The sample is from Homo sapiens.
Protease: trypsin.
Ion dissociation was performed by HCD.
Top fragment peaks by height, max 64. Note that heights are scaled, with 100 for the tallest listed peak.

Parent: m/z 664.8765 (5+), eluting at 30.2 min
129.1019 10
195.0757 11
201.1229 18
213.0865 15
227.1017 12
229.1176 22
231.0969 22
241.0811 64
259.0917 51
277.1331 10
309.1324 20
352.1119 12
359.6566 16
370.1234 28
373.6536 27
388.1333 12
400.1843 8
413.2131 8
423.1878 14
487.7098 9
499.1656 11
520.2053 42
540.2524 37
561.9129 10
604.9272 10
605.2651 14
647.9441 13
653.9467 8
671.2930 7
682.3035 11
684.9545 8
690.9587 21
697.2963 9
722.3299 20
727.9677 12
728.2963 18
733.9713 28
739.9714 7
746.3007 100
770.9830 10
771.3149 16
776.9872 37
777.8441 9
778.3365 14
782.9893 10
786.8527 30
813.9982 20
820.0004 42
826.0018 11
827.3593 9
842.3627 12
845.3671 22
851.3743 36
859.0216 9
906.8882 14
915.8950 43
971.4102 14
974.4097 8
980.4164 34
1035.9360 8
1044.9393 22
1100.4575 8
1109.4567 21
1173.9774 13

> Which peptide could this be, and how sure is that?
M[+15.9949]KDEPEVEEEEEEEEEEEKEKEEHEK, 0.99

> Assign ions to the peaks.
* 413.2131 = y_3 +HEK
* 671.2930 = y_5 +EE
* 722.3299 = y_11++
* 786.8527 = y_12++ +E
* 851.3743 = y_13++ +E
* 915.8950 = y_14++ +E
* 980.4164 = y_15++ +E
* 653.9467 = y_15+++
* 1044.9393 = y_16++ +E
* 1109.4567 = y_17++ +E
* 739.9714 = y_17+++
* 1173.9774 = y_18++ +E
* 782.9893 = y_18+++
* 826.0018 = y_19+++ +E
* 859.0216 = y_20+++ +V
* 520.2053 = b_4
* 309.1324 = b_5++ +P
* 746.3007 = b_6 +E
* 373.6536 = b_6++
* 845.3671 = b_7 +V
* 423.1878 = b_7++
* 974.4097 = b_8 +E
* 487.7098 = b_8++
* 129.1019 = y_1-H2O
* 777.8441 = y_12-H2O++
* 778.3365 = y_12-NH3++
* 842.3627 = y_13-H2O++
* 906.8882 = y_14-H2O++
* 971.4102 = y_15-H2O++
* 1035.9360 = y_16-H2O++
* 1100.4575 = y_17-H2O++
* 682.3035 = b_6-CH4SO
* 728.2963 = b_6-H2O
* 827.3593 = b_7-H2O
* 201.1229 = EV-CO internal
* 227.1017 = EP internal
* 229.1176 = EV internal
* 231.0969 = EE-CO internal
* 241.0811 = EE-H2O internal
* 259.0917 = EE internal
* 370.1234 = EEE-H2O internal
* 388.1333 = EEE internal